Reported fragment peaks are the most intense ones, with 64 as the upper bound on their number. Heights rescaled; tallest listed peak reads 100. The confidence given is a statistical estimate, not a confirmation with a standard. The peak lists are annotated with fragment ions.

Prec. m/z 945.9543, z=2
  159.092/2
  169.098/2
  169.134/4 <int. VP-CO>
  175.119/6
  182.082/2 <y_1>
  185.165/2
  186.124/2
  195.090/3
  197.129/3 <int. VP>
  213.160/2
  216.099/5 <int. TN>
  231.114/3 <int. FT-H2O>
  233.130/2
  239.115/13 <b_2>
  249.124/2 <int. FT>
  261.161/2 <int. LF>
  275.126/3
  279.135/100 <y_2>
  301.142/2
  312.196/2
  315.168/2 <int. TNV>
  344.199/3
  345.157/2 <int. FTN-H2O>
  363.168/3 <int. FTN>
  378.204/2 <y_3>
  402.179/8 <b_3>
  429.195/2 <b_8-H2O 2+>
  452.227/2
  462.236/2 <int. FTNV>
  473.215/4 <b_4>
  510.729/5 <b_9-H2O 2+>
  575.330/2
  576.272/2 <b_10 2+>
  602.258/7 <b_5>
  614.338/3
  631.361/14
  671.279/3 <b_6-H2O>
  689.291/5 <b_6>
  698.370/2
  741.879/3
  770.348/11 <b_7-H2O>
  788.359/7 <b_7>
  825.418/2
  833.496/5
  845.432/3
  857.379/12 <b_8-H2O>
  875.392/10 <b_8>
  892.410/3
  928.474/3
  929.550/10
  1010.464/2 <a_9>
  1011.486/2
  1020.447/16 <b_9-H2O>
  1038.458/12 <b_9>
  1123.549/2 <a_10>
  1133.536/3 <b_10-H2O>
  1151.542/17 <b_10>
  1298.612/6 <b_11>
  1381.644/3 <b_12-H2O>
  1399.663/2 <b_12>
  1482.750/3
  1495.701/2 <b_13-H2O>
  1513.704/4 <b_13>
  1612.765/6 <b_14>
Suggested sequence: THYAESVSYLFTNVPY
Certainty: confident
Other candidates: none
Formula: C89H123N19O27
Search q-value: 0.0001
Protein: ribose-phosphate diphosphokinase (733021, Q1HPL4)
Protein positions: 327-342
Organism: Bombyx mori

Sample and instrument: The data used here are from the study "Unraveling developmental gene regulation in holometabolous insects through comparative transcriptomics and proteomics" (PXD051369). The sample material stems from Bombyx mori. Experimental condition: material: whole animal; time: pupa, day 3 post-pupation; stage: pupa. Protease for the digest: trypsin. These are HCD spectra acquired on Orbitrap Exploris 480.